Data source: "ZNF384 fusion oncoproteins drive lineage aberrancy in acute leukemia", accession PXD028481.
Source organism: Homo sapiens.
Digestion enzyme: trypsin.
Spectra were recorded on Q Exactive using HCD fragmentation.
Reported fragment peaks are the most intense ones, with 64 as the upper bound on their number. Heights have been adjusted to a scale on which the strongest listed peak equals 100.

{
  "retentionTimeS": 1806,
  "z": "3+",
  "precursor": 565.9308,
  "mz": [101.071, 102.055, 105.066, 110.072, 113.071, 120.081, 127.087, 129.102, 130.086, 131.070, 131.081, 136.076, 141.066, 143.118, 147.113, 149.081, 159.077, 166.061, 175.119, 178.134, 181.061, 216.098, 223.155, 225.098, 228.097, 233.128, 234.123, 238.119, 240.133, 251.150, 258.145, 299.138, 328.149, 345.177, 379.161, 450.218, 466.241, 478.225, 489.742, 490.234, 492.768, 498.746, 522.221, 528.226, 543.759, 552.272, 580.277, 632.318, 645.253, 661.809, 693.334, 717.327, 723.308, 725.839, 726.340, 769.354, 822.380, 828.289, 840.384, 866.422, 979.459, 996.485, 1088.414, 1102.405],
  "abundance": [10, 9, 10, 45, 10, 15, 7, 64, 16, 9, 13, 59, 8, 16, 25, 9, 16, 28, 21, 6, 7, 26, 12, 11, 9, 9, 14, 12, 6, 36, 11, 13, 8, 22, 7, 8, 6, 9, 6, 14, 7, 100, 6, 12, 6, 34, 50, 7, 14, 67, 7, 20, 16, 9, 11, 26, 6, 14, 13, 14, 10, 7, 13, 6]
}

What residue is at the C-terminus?
R, that is, arginine.

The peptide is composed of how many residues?
Peptide length = 15 residues.

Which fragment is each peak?
498.746 is y9²⁺, 661.809 is y11²⁺, 136.076 is Y immonium, 580.277 is y10²⁺, 769.354 is y13²⁺, 216.098 is SQ internal, 175.119 is y1, 717.327 is y12-NH3²⁺, 159.077 is b2, 490.234 is y9-NH3²⁺, 131.081 is a2, 726.340 is y12²⁺ iso1, 101.071 is Q immonium, 979.459 is y9-NH3, 725.839 is y12²⁺, 228.097 is b3-H2O, 450.218 is y8²⁺, 141.066 is b2-H2O, 996.485 is y9, 379.161 is SQY internal, 489.742 is y9-H2O²⁺

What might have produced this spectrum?
GTSQYYPSYSGSSRR
Certainty: almost certain, 99%